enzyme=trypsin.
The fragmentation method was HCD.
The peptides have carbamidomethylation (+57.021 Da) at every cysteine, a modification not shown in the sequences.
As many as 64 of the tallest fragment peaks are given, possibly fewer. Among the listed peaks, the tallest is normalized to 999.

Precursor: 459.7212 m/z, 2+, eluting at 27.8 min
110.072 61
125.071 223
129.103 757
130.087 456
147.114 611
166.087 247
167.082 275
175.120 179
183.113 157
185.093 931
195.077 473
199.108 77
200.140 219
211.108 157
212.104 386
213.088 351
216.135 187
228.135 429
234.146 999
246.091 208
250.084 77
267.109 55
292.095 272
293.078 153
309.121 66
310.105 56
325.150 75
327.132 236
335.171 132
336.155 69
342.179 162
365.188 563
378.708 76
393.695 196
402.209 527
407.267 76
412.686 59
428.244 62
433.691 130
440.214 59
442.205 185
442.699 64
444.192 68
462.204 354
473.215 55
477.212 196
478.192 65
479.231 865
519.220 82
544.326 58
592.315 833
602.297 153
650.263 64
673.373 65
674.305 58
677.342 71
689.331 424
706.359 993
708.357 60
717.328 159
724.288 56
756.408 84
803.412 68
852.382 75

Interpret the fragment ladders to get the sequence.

A neutral mass of 917.428 Da follows from the precursor at m/z 459.7212 with charge 2+.

y series (read from the C-terminus; start 19.018, water plus a proton):
y1 147.114: +128.096 = K
y2 234.146: +87.032 = S
y3 365.188: +131.042 = M
y4 479.231: +114.043 = N
y5 592.315: +113.084 = L/I
y6 706.359: +114.044 = N
y7 803.412: +97.053 = P
Delta mass, final y ion to intact peptide (MH+): 115.02 = D

b ladder from the N-terminus, baseline proton = 1.007:
b2 213.088: +212.081 = possibly D + P (order not shown)
b3 327.132: +114.044 = N
b4 440.214: +113.082 = L/I

Result: DPNLNMSK, 917.428 Da (calculated). Telling L from I takes more than these masses.

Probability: 99%
Interpreted peaks: 129.103 = y1-H2O+, 130.087 = y1-NH3+, 147.114 = y1+, 185.093 = a2+, 195.077 = b2-H2O+, 200.140 = internal NL-CO, 212.104 = internal PN, 213.088 = b2+, 216.135 = y2-H2O+, 228.135 = internal NL, 234.146 = y2+, 246.091 = internal NM, 309.121 = b3-H2O+, 310.105 = b3-NH3+, 327.132 = b3+, 342.179 = internal NLN, 365.188 = y3+, 393.695 = y7-NH3++, 402.209 = y7++, 440.214 = b4+, 462.204 = y4-NH3+, 479.231 = y4+, 592.315 = y5+, 689.331 = y6-NH3+, 706.359 = y6+, 803.412 = y7+